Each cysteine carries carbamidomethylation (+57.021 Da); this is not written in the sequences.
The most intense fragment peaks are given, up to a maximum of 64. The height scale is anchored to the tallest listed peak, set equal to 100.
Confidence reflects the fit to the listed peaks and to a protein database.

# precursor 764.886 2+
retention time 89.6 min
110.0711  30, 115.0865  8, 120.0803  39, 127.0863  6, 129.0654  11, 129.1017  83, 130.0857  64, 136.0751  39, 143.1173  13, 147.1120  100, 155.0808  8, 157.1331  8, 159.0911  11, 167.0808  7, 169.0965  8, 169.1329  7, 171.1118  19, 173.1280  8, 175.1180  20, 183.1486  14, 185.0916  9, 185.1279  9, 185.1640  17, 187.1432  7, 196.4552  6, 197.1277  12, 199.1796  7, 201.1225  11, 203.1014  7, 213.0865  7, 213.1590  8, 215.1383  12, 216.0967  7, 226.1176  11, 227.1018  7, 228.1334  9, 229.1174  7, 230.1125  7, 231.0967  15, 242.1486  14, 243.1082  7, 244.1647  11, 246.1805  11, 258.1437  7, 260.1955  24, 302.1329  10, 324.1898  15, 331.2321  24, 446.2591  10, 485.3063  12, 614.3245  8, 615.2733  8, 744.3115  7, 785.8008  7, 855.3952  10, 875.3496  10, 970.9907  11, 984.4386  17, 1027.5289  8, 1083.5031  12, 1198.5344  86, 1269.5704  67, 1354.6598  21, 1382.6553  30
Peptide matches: {"(pyro)-QIVMERDEVDAIK": "99%"}
Elemental formula: C65H109N17O23S; Theoretical neutral mass: 1527.7603 Da; Intensity explained: 57%; Backbone bonds with an ion: 7 of 12; Protein match: DNA helicase (XRCC6, A0A671TZ73); Protein's organism: Sparus aurata; Observed mass: 1527.757 Da; Order taken from the database: Q1-V3, M4-D7
Annotation:
  147.1120 y1
  1198.5344 b10
  129.1017 y1-H2O
  1269.5704 b11
  130.0857 y1-NH3
  1382.6553 b12
  260.1955 y2
  331.2321 y3
  1354.6598 a12
  984.4386 b8
  185.1640 int(IV-CO)
  324.1898 b3
  197.1277 a2
  1083.5031 b9
  201.1225 int(EV-CO)
  855.3952 b7
  446.2591 y4
  185.1279 int(AI)
  213.1590 int(IV)
  157.1331 int(AI-CO)
  229.1174 int(EV)

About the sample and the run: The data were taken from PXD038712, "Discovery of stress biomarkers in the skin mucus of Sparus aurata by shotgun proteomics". The sample was sourced from Sparus aurata. Experimental condition: material: skin mucus; treatment: hypoxia. Protease: trypsin. Acquisition was done on Q Exactive.